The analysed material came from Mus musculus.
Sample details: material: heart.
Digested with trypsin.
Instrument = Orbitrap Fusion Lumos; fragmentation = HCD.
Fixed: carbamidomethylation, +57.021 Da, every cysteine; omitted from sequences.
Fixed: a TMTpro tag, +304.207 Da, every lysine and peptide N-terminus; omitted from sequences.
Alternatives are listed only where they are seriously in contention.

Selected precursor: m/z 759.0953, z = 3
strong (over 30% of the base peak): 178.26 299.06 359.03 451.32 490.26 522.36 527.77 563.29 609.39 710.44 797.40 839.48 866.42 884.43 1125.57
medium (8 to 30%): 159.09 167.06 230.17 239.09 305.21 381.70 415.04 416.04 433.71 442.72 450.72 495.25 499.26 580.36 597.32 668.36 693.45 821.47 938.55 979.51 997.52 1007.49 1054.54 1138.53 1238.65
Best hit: EYAESIGAIVVETSAK
Chance of being right: 0.99
Alternative assignments: nothing close
Modifications: only the fixed ones | Share of listed intensity explained: 52% | Bond coverage: 14 of 15 | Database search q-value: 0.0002 | Neutral mass: 2274.264 Da | Residues the ladder does not order: E1-Y2
Fragment annotation: whole tag = 305.21, y1+ = 451.32, y2+ = 522.36, b2+ = 597.32, y3+ = 609.39, b3+ = 668.36, y4+ = 710.44, b4+ = 797.40, y5-H2O+ = 821.47, y5+ = 839.48, b5-H2O+ = 866.42, b5+ = 884.43, y6+ = 938.55, b6-H2O+ = 979.51, b6+ = 997.52, b7+ = 1054.54, b8+ = 1125.57, b9+ = 1238.65